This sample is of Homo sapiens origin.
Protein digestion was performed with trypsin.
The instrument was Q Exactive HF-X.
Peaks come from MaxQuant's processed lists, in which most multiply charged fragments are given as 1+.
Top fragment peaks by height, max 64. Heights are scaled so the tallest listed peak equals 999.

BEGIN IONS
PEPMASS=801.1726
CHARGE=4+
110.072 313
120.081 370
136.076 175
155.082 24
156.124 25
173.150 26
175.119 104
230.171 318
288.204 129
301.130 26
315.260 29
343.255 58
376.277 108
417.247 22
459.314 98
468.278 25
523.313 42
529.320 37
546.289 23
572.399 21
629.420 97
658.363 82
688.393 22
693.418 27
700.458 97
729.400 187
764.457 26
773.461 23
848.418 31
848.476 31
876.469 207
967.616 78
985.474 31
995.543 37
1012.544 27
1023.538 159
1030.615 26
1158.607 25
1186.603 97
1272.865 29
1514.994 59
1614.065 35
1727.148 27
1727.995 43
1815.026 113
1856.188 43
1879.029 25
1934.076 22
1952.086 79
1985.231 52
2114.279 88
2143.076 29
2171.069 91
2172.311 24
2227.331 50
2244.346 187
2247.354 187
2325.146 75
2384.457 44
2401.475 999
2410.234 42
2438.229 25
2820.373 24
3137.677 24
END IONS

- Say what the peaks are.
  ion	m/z
y1+ +K(tmt)	376.277
y2+ +M(ox)	523.313
y4+ +GL	693.418
y5+ +A	764.457
y13+	1879.029
b1+ +(tmt)-L	343.255
b3+ +GE	529.320
b4+ +E	658.363
b5+ +A	729.400
b6+ +F	876.469
b7+ +F	1023.538
b8+ +Y	1186.603
b14+	2171.069
b16+ +PG	2325.146
b17+ +I	2438.229
y2-CH4SO+	459.314
y3-CH4SO+	572.399
y4-CH4SO+	629.420
y5-CH4SO+	700.458
y8-CH4SO+	967.616
y12-CH4SO+	1727.995
y13-CH4SO+	1815.026
y14-CH4SO+	1952.086
a1+	315.260
a6+	848.476
a7+	995.543
a8+	1158.607
a14+	2143.076
a17+	2410.234
imm. H	110.072
imm. F	120.081
imm. Y	136.076
cleaved tag	230.171

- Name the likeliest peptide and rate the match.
  (tmt)-LGEEAFFYHSNC(cam)K(tmt)EPGIAGLM(ox)K(tmt)
Reliability: very strong, 99%
Runners-up: nothing close

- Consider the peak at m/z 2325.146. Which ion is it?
  Assignment for m/z 2325.146: b16+, i.e. the first 16 residues (LGEEAFFYHSNCKEPG), charge 1+.